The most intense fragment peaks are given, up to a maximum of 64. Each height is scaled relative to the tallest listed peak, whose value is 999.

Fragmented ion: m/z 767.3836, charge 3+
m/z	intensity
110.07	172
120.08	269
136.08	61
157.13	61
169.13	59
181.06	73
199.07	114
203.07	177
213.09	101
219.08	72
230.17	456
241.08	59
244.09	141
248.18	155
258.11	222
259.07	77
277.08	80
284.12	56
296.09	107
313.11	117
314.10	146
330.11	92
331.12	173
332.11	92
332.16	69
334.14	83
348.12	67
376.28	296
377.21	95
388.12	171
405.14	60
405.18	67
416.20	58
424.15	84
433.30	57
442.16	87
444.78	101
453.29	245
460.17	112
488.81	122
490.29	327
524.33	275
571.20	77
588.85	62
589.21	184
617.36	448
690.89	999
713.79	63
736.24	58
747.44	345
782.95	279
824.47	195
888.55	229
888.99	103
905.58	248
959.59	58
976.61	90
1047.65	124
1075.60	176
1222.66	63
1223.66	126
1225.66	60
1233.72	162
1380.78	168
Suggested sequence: [Acetyl]-SSDQEM[Oxidation]AIFGEAAPYLRK[TMT6plex]
Reliability: 99%
Modifications: acetylation on the N-terminus, oxidation on M6 and a TMT 6/10/11-plex tag on K18
Calculated monoisotopic mass: 2299.1357 Da
Precursor mass error: -2.9 ppm
Share of listed intensity explained: 75%
Backbone bonds with an ion: 12 of 17
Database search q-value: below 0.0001
Labelled peaks: 120.08 Imm-F, 136.08 Imm-Y, 199.07 b2-H2O, 203.07 SD internal, 219.08 M[Oxidation]A internal, 230.17 cleaved tag, 244.09 DQ internal, 258.11 QE internal, 259.07 EM[Oxidation]-H2O internal, 277.08 EM[Oxidation] internal, 313.11 SDQ-H2O internal, 314.10 b3-H2O, 330.11 EM[Oxidation]A-H2O internal, 331.12 SDQ internal, 332.11 b3, 332.16 M[Oxidation]AI internal, 334.14 FGE internal, 348.12 EM[Oxidation]A internal, 376.28 y1, 405.14 QEM[Oxidation] internal, 405.18 FGEA internal, 442.16 b4-H2O, 444.78 y5-NH3²⁺, 453.29 y5²⁺, 460.17 b4, 488.81 y6²⁺, 524.33 y7²⁺, 571.20 b5-H2O, 588.85 y8²⁺, 589.21 b5, 617.36 y9²⁺, 690.89 y10²⁺, 736.24 b6, 747.44 y11²⁺, 782.95 y12²⁺, 888.55 y5-NH3, 905.58 y5, 959.59 y6-NH3, 976.61 y6, 1047.65 y7, 1233.72 y9, 1380.78 y10

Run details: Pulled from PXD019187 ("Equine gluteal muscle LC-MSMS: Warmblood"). The origin of the sample is Equus caballus. Experimental condition: strain: Warmblood; material: gluteus medius muscle; mixed groups: myofibrillar myopathy and control horses in one TMT10 set; extract: RIPA buffer protein extract, tryptic peptides. The digest was prepared with trypsin. Analysis was carried out on Q Exactive HF.